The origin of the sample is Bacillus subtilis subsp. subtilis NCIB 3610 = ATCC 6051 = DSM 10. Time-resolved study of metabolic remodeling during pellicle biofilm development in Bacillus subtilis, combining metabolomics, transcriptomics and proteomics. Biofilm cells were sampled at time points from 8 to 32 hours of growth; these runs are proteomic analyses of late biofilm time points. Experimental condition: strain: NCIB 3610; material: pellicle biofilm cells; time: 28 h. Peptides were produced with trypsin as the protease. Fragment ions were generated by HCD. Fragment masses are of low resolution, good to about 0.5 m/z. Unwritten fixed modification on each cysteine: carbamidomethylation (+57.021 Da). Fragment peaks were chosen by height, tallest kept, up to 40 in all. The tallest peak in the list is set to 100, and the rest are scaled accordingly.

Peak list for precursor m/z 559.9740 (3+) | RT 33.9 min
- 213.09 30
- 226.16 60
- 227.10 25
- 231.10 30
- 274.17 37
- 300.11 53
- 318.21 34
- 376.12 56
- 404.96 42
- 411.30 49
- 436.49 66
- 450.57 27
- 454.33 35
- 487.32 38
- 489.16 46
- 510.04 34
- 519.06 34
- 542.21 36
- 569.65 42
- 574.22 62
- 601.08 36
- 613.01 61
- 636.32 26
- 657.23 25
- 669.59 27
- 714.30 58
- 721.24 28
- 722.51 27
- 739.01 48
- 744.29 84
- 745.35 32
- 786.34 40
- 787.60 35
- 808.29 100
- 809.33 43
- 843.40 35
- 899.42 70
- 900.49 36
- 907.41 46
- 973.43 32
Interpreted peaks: 636.32 is y5, 973.43 is y8, 487.32 is y8^2, 739.01 is y13^2, 231.10 is a3
Candidate: NSGGYLITHVGYLKR
ID confidence: probable, 90%
Mods: none
Elemental formula: C76H120N22O21
Monoisotopic mass: 1676.8998 Da
Mass error: +0.2 ppm
Intensity explained: 10%
Protein match: SPbeta prophage-derived uncharacterized protein YopA (yopA, O31937)
Residues: 175-189